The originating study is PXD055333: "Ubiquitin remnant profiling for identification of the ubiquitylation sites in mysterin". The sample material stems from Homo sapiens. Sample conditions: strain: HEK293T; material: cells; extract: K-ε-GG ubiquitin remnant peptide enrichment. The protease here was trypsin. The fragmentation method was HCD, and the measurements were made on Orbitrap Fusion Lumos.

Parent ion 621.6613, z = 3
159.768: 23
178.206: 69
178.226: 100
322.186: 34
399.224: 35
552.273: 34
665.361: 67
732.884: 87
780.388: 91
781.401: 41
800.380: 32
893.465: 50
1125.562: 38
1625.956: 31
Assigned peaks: 322.186 y2, 399.224 b4, 552.273 y4, 665.361 y5, 732.884 y11^2, 780.388 y6, 893.465 y7, 1125.562 y9
First choice: VGLEPK[+114.0429]TMIDLTEFR (confidence 0.99)
Modifications: a diglycine remnant of ubiquitin on K6; Theoretical neutral mass: 1861.9608 Da; Share of listed intensity explained: 60%; Cleavages seen: 7 of 14; Protein: Centrosomal protein of 290 kDa (CEP290, O15078); Location: 507-521; Species: Homo sapiens; Neutral mass: 1861.962 Da